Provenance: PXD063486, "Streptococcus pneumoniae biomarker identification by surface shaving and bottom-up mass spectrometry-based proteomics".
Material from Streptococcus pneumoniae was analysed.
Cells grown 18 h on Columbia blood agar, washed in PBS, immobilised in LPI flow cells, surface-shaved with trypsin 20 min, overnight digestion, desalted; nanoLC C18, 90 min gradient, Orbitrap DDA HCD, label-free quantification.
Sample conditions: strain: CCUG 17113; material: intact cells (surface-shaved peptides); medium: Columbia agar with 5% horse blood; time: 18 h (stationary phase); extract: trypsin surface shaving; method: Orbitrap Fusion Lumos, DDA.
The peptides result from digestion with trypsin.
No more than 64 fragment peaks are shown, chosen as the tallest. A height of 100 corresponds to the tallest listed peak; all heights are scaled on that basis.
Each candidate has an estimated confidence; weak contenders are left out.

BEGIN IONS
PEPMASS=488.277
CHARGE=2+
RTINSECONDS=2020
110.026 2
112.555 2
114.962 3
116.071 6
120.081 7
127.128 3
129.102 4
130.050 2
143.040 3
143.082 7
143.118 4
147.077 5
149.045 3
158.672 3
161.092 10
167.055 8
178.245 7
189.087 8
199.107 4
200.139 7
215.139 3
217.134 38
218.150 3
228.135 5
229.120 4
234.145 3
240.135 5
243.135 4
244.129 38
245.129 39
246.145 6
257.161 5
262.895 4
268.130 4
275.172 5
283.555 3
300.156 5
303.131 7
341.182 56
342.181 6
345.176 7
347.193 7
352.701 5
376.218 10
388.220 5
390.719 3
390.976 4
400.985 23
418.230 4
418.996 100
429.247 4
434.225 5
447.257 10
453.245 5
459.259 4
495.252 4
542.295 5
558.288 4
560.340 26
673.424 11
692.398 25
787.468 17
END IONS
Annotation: y2 +QK 275.172 | y3 +T 376.218 | y4 +A 447.257 | y5 +L 560.340 | y6 +I 673.424 | y7 +N 787.468 | b2 +ST 189.087 | b3 +N 303.131 | y1-18 129.102 | y2-18 257.161 | y4-18 429.247 | a2 161.092
Candidate peptides:
  STNILATQK | 99%
Molecular formula: C41H74N12O15 | Theoretical neutral mass: 974.5397 Da | Share of listed intensity explained: 19% | Measured neutral mass: 974.539 Da | Order not fixed by the main ion series: S1-T2, Q8-K9